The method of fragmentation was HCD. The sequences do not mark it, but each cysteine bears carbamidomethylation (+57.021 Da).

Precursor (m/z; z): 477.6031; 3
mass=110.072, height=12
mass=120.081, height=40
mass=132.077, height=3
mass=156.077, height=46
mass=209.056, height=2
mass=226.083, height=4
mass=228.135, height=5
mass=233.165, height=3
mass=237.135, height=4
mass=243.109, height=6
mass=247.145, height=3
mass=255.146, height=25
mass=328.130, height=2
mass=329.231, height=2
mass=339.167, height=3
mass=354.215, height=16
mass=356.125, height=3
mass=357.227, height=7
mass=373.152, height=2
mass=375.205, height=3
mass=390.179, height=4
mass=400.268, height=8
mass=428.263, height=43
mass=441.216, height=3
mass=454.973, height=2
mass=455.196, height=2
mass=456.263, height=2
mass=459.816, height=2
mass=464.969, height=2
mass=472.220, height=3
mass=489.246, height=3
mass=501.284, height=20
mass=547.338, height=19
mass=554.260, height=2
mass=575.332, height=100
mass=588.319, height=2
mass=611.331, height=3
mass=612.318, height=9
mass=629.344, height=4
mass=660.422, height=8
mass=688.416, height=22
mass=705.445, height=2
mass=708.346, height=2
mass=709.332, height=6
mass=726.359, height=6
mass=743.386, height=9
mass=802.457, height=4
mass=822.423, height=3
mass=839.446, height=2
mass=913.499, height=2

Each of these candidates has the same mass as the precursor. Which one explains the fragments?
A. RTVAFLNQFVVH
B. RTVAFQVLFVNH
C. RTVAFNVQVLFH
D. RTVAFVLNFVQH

A. Matches (b and y ions) = 11 for A, 6 for B, 4 for C and 4 for D.

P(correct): 99%
Fragment annotation: imm. H = 110.072, imm. F = 120.081, y1 = 156.077, LN internal = 228.135, y2-H2O = 237.135, NQ internal = 243.109, FV internal = 247.145, y2 = 255.146, a3 = 329.231, y3 = 354.215, b3 = 357.227, FLN internal = 375.205, NQF internal = 390.179, a4 = 400.268, b4 = 428.263, NQFV internal = 489.246, y4 = 501.284, a5 = 547.338, b5 = 575.332, y5-NH3 = 612.318, y5 = 629.344, a6 = 660.422, b6 = 688.416, y6-NH3 = 726.359, y6 = 743.386, b7 = 802.457, y7-NH3 = 839.446, b8-NH3 = 913.499